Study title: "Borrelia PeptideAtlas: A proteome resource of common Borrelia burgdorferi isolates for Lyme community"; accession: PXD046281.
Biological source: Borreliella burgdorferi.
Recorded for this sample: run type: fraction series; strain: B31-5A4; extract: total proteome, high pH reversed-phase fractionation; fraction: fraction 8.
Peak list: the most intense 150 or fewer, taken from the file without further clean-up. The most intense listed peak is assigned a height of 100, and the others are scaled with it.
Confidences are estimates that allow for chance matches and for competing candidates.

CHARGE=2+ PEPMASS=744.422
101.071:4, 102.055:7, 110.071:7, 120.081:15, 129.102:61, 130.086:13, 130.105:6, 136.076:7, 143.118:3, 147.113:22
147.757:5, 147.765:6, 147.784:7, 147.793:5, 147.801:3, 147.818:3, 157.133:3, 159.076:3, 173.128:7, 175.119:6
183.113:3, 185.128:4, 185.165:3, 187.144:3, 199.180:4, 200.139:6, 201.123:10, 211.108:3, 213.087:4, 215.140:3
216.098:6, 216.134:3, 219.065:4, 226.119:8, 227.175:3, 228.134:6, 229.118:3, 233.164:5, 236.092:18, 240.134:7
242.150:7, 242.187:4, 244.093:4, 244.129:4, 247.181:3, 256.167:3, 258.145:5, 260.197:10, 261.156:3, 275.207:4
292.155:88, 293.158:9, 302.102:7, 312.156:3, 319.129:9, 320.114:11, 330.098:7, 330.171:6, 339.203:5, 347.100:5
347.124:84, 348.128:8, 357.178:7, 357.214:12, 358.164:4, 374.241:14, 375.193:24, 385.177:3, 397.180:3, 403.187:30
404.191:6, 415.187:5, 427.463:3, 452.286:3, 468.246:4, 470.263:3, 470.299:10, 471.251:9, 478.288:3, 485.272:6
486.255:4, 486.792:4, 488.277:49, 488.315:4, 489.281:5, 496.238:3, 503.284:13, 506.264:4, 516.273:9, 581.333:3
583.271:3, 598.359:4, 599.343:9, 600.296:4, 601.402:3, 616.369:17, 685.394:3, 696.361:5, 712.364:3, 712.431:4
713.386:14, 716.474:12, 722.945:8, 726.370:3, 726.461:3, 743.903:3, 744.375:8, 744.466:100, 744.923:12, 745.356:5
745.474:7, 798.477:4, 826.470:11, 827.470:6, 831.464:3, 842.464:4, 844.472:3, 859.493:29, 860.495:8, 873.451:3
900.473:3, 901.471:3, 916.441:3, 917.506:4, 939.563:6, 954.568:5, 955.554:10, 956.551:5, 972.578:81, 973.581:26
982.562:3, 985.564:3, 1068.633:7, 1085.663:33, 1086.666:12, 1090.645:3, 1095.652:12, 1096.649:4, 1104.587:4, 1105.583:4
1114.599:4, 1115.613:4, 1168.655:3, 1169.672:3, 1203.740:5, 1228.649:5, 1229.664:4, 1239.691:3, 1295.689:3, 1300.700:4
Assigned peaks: none made
Best match: none found
Observed mass: 1486.829 Da